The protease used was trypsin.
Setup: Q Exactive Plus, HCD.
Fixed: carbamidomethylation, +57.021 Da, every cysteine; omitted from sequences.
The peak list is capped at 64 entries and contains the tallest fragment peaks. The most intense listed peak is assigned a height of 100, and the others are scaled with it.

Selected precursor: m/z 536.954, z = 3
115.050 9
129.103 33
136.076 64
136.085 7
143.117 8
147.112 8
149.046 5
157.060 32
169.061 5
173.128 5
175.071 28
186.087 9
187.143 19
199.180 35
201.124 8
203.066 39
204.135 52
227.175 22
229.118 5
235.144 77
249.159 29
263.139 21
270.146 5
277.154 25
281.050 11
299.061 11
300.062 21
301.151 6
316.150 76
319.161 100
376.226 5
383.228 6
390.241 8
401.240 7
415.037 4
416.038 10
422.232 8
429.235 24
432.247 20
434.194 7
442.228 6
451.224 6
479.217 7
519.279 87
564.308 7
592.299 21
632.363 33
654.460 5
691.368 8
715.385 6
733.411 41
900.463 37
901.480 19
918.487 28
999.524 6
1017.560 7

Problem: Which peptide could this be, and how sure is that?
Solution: SDIIYVGQTLSIN(+0.98)GK [0.99]

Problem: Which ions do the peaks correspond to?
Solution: 147.112 (y1) | 204.135 (y2) | 319.161 (y3) | 432.247 (y4) | 519.279 (y5) | 632.363 (y6) | 733.411 (y7) | 918.487 (y9) | 1017.560 (y10) | 203.066 (b2) | 316.150 (b3) | 429.235 (b4) | 592.299 (b5) | 691.368 (b6) | 129.103 (y1-H2O) | 301.151 (y3-H2O) | 422.232 (y8-H2O(2+)) | 175.071 (a2) | 401.240 (a4) | 173.128 (int LS-CO) | 186.087 (int GQ) | 199.180 (int II-CO) | 201.124 (int LS) | 227.175 (int II) | 229.118 (int DI) | 235.144 (int YV-CO) | 249.159 (int IY-CO) | 263.139 (int YV) | 277.154 (int IY) | 376.226 (int IYV) | 390.241 (int IIY) | 136.076 (Y immonium)